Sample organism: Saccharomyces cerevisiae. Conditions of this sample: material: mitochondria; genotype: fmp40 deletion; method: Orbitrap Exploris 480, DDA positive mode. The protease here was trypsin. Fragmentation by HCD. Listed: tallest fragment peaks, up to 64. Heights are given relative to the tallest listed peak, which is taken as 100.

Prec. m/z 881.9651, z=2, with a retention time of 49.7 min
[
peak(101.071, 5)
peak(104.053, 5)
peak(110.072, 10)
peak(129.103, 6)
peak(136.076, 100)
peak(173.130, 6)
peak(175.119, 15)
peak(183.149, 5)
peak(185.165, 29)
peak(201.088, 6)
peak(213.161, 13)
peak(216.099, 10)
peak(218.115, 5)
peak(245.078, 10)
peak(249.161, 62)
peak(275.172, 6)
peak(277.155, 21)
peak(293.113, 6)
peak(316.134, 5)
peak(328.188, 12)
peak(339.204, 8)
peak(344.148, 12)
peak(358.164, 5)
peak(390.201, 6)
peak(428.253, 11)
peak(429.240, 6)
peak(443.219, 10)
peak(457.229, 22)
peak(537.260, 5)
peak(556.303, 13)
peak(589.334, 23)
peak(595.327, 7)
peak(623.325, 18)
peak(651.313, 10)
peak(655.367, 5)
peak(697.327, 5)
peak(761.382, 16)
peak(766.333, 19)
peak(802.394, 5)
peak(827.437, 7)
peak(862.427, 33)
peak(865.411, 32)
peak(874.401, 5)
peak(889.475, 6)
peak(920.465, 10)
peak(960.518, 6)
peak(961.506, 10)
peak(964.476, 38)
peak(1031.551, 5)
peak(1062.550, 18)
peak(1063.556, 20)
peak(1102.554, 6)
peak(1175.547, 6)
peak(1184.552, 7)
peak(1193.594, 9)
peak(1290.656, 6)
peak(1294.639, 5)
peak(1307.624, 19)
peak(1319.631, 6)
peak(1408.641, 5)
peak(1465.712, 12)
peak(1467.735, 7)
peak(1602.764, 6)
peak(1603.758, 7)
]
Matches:
- SRVLDEVVVDNFDQK (90%)
Modifications: none | Calculated mass: 1761.8897 Da | Mass error: +14.7 ppm | Explained intensity: 19% | Cleavages seen: 8 of 14 | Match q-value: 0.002 | Organism: Saccharomyces cerevisiae | Precursor neutral mass: 1761.916 Da | Cleavage: one end was not made by the enzyme
Fragment annotation:
* 101.071 = imm(Q)
* 129.103 = y1-H2O+
* 275.172 = y2+
* 390.201 = y3+
* 651.313 = y5+
* 766.333 = y6+
* 865.411 = y7+
* 964.476 = y8+
* 1063.556 = y9+
* 1307.624 = y11+